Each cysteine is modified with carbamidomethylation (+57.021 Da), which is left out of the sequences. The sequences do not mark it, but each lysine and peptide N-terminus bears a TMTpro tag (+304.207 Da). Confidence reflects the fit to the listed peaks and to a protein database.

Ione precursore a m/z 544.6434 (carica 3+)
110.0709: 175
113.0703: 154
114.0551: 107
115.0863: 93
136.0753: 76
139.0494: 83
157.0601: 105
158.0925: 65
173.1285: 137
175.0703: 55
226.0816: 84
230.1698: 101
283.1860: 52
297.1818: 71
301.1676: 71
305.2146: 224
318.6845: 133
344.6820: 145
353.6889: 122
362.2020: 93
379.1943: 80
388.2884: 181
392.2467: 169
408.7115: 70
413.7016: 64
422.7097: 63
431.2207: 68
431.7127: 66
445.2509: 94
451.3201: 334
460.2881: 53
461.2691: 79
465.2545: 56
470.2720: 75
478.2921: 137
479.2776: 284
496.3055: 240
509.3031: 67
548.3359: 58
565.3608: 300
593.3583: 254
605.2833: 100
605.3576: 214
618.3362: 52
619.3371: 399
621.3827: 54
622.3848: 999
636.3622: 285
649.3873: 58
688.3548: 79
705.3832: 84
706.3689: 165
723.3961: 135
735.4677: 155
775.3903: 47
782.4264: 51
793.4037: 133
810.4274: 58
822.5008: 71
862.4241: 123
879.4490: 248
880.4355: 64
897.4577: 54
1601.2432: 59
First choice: SSR[Deamidated]SSSLGNK, 90%
Mods: citrullination on R3 | Chemical formula: C55[13C]14H120N16[15N]4O24 | Calculated monoisotopic mass: 1630.9135 Da | Mass error: -3.2 ppm | Intensity explained: 59% | Cleavages seen: 9 of 9 | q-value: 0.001 | Organism: Homo sapiens | Precursor neutral mass: 1630.908 Da
Explained peaks: y(3) at 622.3848, b(3)-NH3 at 619.3371, y(1) at 451.3201, y(2) at 565.3608, b(3) at 636.3622, b(2) at 479.2776, b(6)-H2O at 879.4490, cleaved tag at 305.2146, y(3)-NH3 at 605.3576, b(1) at 392.2467, b(4)-NH3 at 706.3689, y(4) at 735.4677, b(4) at 723.3961, b(3)^2 at 318.6845, b(5)-NH3 at 793.4037, b(4)-NH3^2 at 353.6889, internal-SS-H2O at 157.0601, b(4)^2 at 362.2020, b(4)-H2O at 705.3832, b(2)-H2O at 461.2691, y(5) at 822.5008, b(6)-NH3 at 880.4355, b(5) at 810.4274, y(2)-NH3 at 548.3359, internal-SS at 175.0703, b(6) at 897.4577, y(2)^2 at 283.1860

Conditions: The sample analysed here came from Homo sapiens. Conditions of this sample: run type: fraction series; material: spinal cord tissue; extract: high-pH reversed-phase peptide fraction; fraction: 86. Proteins were cut into peptides with trypsin. MS2 spectra: HCD, acquired on Orbitrap Astral.